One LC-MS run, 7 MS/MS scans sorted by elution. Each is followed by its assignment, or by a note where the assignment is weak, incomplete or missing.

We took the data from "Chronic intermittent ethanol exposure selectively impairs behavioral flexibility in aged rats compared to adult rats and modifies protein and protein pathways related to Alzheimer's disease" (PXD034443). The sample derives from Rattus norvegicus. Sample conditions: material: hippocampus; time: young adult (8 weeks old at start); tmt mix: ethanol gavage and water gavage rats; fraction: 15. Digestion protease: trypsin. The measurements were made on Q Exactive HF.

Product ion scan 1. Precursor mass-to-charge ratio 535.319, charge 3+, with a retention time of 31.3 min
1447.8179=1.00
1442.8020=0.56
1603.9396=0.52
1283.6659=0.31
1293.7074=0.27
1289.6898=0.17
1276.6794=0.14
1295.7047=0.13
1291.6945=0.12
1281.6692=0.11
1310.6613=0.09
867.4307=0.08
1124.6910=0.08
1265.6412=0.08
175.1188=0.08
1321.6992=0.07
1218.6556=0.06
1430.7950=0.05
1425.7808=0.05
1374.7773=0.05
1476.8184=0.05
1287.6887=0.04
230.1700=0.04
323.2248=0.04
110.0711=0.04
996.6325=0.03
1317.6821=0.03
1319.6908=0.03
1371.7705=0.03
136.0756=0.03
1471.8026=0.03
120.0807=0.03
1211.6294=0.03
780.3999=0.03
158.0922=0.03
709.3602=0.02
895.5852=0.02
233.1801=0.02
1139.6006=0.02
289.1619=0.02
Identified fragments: 175.1188 y1 +R; 709.3602 y6; 780.3999 y7 +A; 867.4307 y8 +S; 895.5852 b3 +(tmtpro)-K(tmtpro)SA; 996.6325 b4 +T; 1124.6910 b5 +Q; 158.0922 y1-NH3; 1603.9396 prec; 120.0807 imm(F)
Leading candidate: (tmtpro)-K(tmtpro)SATQFTGR, probability 90%
PTMs: a TMTpro tag on the N-terminus and a TMTpro tag on K1
Order not shown by the fragments: F6-G8

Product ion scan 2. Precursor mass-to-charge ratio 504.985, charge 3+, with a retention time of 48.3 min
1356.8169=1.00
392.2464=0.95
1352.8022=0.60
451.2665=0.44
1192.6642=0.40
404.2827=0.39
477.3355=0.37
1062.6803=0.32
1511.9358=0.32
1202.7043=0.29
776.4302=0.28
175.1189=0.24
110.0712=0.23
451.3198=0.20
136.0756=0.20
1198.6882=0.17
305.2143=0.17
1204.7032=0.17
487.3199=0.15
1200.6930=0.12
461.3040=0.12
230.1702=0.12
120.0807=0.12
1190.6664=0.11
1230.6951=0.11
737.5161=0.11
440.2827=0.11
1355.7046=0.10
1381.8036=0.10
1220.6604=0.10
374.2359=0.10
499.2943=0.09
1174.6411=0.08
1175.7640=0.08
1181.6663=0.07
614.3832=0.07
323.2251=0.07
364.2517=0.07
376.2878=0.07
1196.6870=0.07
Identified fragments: 175.1189 y1 +R; 451.2665 y3 +LY; 776.4302 y6 +PLD; 737.5161 b1 +(tmtpro)-K(tmtpro); 1062.6803 b4 +PLD; 1175.7640 b5 +L; 136.0756 imm(Y); 305.2143 tag ion
Leading candidate: (tmtpro)-K(tmtpro)PLDLYR, probability 95%
PTMs: a TMTpro tag on the N-terminus and a TMTpro tag on K1
Protein match: AT-rich interaction domain 1A (Arid1a, D4A3E3)
Order not shown by the fragments: P2-D4

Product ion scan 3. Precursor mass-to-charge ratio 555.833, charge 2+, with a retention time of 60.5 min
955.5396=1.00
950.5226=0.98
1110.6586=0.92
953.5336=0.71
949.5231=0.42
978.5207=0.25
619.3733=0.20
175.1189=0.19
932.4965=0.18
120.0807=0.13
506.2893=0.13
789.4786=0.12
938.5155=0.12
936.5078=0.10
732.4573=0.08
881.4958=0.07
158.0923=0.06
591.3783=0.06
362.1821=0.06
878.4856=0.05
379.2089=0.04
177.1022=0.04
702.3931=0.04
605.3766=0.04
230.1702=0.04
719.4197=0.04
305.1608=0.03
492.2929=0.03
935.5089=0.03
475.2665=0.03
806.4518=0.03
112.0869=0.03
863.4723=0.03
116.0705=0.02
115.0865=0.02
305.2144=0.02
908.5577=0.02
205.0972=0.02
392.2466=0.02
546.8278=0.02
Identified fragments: 175.1189 y1 +R; 379.2089 y3 +GF; 492.2929 y4 +L; 605.3766 y5 +L; 719.4197 y6 +N; 392.2466 b1 +(tmtpro)-S; 506.2893 b2 +N; 619.3733 b3 +L; 732.4573 b4 +L; 789.4786 b5 +G; 158.0923 y1-NH3; 305.1608 y2-NH3; 362.1821 y3-NH3; 475.2665 y4-NH3; 702.3931 y6-NH3; 591.3783 a3; 546.8278 prec-H2O++; 1110.6586 prec; 112.0869 imm(R-NH3); 120.0807 imm(F); 305.2144 tag ion
Leading candidate: (tmtpro)-SNLLGFR, probability 99%
PTMs: a TMTpro tag on the N-terminus
Protein match: Thimet oligopeptidase (Thop1, P24155)
Order not shown by the fragments: none

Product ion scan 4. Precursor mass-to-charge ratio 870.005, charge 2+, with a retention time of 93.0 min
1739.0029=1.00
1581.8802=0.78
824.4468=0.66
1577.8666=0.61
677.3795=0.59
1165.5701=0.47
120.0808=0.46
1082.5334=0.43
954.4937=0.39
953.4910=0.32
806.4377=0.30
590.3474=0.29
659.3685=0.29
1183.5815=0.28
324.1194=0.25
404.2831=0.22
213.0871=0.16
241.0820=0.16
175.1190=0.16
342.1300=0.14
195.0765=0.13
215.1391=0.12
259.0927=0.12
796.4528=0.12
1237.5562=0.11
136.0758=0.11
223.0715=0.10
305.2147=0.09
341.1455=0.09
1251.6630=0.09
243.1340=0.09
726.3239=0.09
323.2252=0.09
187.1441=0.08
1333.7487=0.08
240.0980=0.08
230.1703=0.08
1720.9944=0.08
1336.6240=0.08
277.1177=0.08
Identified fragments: 175.1190 y1 +R; 1333.7487 y12; 1739.0029 prec; 120.0808 imm(F); 305.2147 tag ion
Leading candidate: (tmtpro)-TGTFIALSNILER, probability 60%

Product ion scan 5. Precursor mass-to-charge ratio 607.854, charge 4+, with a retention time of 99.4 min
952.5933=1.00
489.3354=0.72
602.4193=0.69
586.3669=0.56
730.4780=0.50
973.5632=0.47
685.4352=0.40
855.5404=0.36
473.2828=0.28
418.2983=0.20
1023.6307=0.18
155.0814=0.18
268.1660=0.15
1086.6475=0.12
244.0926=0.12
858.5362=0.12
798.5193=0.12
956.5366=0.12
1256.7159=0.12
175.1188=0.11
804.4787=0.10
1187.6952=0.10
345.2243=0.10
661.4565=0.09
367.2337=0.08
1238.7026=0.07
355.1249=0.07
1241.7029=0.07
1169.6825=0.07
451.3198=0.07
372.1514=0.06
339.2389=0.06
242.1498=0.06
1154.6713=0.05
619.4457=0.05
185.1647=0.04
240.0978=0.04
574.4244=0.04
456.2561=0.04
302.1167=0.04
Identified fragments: 175.1188 y1 +R; 345.2243 y3 +AV; 473.2828 y4 +Q; 586.3669 y5 +I; 685.4352 y6 +V; 798.5193 y7 +L; 855.5404 y8 +G; 952.5933 y9 +P; 1023.6307 y10 +A; 1154.6713 y11 +M; 1241.7029 y12 +S; 418.2983 b1 +(tmtpro)-L; 489.3354 b2 +A; 602.4193 b3 +L; 730.4780 b4 +Q; 858.5362 b5 +Q; 973.5632 b6 +D; 1086.6475 b7 +L; 1187.6952 b8 +T; 456.2561 y4-NH3; 956.5366 b6-NH3; 1169.6825 b8-H2O; 1256.7159 b9-H2O; 574.4244 a3; 155.0814 PG internal; 242.1498 LQ internal; 244.0926 QD internal; 268.1660 PGL internal; 367.2337 PGLV internal; 372.1514 QQD internal
Leading candidate: (tmtpro)-LALQQDLTSMAPGLVIQAVR, probability 99%
PTMs: a TMTpro tag on the N-terminus
Protein match: Erlin-2 (Erlin2, B5DEH2)
Order not shown by the fragments: A18-V19

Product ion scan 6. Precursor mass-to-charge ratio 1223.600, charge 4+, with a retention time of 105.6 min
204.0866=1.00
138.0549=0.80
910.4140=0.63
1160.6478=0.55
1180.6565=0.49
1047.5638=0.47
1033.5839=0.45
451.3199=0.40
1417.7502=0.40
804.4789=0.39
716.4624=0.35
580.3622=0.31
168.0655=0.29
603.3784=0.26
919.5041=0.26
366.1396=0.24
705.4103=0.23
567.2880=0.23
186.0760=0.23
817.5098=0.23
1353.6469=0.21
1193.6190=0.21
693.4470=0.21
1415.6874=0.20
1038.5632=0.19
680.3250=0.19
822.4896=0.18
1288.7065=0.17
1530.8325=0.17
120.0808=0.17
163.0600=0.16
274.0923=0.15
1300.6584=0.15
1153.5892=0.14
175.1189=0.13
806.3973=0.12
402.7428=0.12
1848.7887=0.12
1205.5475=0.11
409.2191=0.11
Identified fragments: 451.3199 y1 +K(tmtpro); 580.3622 y2 +E; 693.4470 y3 +L; 822.4896 y4 +E; 1038.5632 y6 +SE; 1153.5892 y7 +D; 1300.6584 y8 +F; 1415.6874 y9 +D; 705.4103 b4; 804.4789 b5 +V; 919.5041 b6 +D; 1047.5638 b7 +Q; 1160.6478 b8 +I; 1288.7065 b9 +Q; 1417.7502 b10 +E; 1530.8325 b11 +L; 402.7428 y4-H2O++; 120.0808 imm(F)
Leading candidate: (tmtpro)-AESLVDQIQELC(cam)DTQDEVSQTLAGGVTNGLDFDSEELEK(tmtpro), probability 90%
PTMs: a TMTpro tag on the N-terminus, carbamidomethylation on C12 and a TMTpro tag on K39
Protein match: Charged multivesicular body protein 7 (Chmp7, D4A7H9)
Order not shown by the fragments: A1-L4, C12-L30, S34-E35

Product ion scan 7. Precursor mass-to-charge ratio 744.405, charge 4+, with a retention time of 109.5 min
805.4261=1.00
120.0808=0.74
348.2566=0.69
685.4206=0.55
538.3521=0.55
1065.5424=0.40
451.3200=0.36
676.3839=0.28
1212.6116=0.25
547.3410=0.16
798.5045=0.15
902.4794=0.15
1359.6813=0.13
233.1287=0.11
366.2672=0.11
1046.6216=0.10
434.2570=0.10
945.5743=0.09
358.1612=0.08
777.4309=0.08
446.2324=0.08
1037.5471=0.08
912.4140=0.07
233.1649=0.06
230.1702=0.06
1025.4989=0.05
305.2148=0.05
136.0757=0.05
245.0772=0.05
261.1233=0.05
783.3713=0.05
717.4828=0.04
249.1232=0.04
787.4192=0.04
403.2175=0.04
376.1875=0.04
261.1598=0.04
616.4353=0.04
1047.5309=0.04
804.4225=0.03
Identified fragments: 451.3200 y1 +K(tmtpro); 538.3521 y2 +S; 685.4206 y3 +F; 798.5045 y4 +L; 945.5743 y5 +F; 1046.6216 y6 +T; 434.2570 b1 +(tmtpro)-E; 547.3410 b2 +I; 676.3839 b3 +E; 805.4261 b4 +E; 902.4794 b5 +P; 1065.5424 b6 +Y; 1212.6116 b7 +F; 1359.6813 b8 +F; 787.4192 b4-H2O; 1047.5309 b6-H2O; 777.4309 a4; 1037.5471 a6; 233.1287 PY-CO internal; 233.1649 FL-CO internal; 245.0772 DE internal; 249.1232 TF internal; 261.1233 PY internal; 261.1598 FL internal; 358.1612 LDE internal; 376.1875 FLD internal; 783.3713 PYFFLD internal; 120.0808 imm(F); 136.0757 imm(Y); 305.2148 tag ion
Leading candidate: (tmtpro)-EIEEPYFFLDELVTFLFSK(tmtpro), probability 99%
PTMs: a TMTpro tag on the N-terminus and a TMTpro tag on K19
Protein match: 1-phosphatidylinositol 4,5-bisphosphate phosphodiesterase gamma-1 (Plcg1, P10686)
Order not shown by the fragments: L9-V13